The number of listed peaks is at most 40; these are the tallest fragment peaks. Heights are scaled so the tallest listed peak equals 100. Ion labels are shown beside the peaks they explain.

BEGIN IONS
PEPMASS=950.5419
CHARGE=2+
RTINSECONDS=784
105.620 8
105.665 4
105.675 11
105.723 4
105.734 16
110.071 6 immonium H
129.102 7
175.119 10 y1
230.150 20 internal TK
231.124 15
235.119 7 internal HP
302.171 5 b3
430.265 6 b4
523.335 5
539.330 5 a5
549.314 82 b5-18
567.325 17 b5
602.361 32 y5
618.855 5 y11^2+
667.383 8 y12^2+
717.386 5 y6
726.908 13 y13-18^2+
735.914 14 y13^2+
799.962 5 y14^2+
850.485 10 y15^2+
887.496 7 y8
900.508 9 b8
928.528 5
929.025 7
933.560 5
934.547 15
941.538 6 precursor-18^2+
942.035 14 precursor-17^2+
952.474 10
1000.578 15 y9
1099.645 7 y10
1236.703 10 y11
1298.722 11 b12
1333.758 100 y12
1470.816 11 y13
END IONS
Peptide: TVTKHPHVLAVDLGKER, probability 0.99
PTMs: none; Molecular formula: C84H142N26O24; Calculated monoisotopic mass: 1899.0690 Da; Error: +0.1 ppm; Explained intensity: 80%; Organism: Akkermansia muciniphila; Neutral mass: 1899.069 Da; Residues the ladder does not order: T1-V2, A10-V11, L13-E16

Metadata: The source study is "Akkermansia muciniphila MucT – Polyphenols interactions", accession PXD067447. Source species: Akkermansia muciniphila ATCC BAA-835. Sample details: strain: MucT (ATCC BAA-835); material: cells; medium: basal medium; treatment: vehicle control; time: 12 h. Cleavage enzyme: trypsin. These are HCD spectra acquired on Orbitrap Exploris 480.